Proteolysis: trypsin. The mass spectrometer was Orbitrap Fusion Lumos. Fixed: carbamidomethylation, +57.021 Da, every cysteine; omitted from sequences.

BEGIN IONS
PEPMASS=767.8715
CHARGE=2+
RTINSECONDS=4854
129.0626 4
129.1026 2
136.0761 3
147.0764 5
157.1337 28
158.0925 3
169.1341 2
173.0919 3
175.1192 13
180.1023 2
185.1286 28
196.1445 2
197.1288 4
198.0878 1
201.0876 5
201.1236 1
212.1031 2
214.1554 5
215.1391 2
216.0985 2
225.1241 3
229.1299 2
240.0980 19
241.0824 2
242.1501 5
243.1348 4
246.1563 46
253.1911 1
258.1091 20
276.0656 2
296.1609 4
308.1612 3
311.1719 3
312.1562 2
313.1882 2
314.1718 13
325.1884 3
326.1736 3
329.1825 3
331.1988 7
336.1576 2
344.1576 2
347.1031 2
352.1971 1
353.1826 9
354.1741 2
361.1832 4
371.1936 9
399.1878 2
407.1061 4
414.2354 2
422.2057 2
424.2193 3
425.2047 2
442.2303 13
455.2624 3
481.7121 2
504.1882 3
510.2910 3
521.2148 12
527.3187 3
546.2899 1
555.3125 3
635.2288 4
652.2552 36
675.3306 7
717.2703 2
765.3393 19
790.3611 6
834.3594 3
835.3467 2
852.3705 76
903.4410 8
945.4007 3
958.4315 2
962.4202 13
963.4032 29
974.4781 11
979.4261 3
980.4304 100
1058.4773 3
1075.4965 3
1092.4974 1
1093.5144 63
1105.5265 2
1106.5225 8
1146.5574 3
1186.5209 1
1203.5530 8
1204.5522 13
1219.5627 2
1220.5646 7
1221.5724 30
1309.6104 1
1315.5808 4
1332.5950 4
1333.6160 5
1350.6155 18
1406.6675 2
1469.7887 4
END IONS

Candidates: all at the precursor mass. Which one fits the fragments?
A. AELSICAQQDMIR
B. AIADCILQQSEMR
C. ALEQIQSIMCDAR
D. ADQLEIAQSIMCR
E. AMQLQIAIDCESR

C, that is, ALEQIQSIMCDAR. Matched b and y ions: 4 for A, 4 for B, 15 for C, 1 for D and 1 for E.

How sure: very strong
Assigned peaks: [(157.1337, "a2"), (158.0925, "y1-NH3"), (175.1192, "y1"), (185.1286, "b2"), (198.0878, "internal-QS-H2O"), (201.1236, "internal-SI"), (214.1554, "internal-QI-CO"), (215.1391, "internal-LE-CO"), (216.0985, "internal-QS"), (225.1241, "internal-LE-H2O"), (229.1299, "y2-NH3"), (240.0980, "internal-EQ-H2O"), (242.1501, "internal-QI"), (243.1348, "internal-LE"), (246.1563, "y2"), (258.1091, "internal-EQ"), (276.0656, "internal-CD"), (296.1609, "b3-H2O"), (311.1719, "internal-IQS-H2O"), (314.1718, "b3"), (329.1825, "internal-IQS"), (344.1576, "y3-NH3"), (347.1031, "internal-CDA"), (353.1826, "internal-LEQ-H2O"), (361.1832, "y3"), (371.1936, "internal-LEQ"), (407.1061, "internal-MCD"), (414.2354, "a4"), (424.2193, "b4-H2O"), (425.2047, "b4-NH3"), (442.2303, "b4"), (481.7121, "y8-H2O²⁺"), (504.1882, "y4-NH3"), (521.2148, "y4"), (527.3187, "a5"), (555.3125, "b5"), (635.2288, "y5-NH3"), (652.2552, "y5"), (765.3393, "y6"), (834.3594, "y7-H2O"), (835.3467, "y7-NH3"), (852.3705, "y7"), (962.4202, "y8-H2O"), (963.4032, "y8-NH3"), (980.4304, "y8"), (1075.4965, "y9-H2O"), (1093.5144, "y9"), (1203.5530, "y10-H2O"), (1204.5522, "y10-NH3"), (1221.5724, "y10"), (1332.5950, "y11-H2O"), (1350.6155, "y11")]